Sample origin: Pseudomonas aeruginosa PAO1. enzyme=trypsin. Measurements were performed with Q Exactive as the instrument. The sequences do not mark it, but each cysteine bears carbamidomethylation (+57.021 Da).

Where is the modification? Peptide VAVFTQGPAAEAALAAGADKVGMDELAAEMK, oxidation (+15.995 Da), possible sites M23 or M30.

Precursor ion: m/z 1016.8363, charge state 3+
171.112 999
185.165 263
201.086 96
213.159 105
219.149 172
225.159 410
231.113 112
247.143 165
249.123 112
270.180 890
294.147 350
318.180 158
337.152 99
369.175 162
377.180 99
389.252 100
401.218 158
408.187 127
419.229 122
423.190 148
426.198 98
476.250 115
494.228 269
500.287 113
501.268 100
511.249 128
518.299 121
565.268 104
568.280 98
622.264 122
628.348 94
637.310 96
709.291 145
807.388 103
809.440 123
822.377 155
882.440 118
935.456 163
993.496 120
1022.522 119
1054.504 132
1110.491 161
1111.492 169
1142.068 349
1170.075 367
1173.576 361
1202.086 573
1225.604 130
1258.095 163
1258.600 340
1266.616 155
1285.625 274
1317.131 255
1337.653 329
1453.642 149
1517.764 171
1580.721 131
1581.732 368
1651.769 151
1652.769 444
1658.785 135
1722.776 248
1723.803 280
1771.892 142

The site is M30: VAVFTQGPAAEAALAAGADKVGMDELAAEM(ox)K. Fits M30, not M23: y2 at 294.147, y3 at 423.190 and y4 at 494.228.

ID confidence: 0.99
Peak annotations:
b2	171.112
b3	270.180
y2	294.147
internal AVF	318.180
internal PAAE	369.175
internal FTQ	377.180
internal AVFT	419.229
y3	423.190
internal VFTQ	476.250
y4	494.228
b5-18	500.287
y5-64	501.268
internal PAAEAA	511.249
b5	518.299
y5	565.268
b6-18	628.348
y7	807.388
b11-17	1054.504
y10	1110.491
y10 M+1	1111.492
y25-64^2	1170.075
y24^2	1173.576
y25^2	1202.086
y12	1337.653
y15	1580.721
y16	1651.769
y17	1722.776
y18-64	1771.892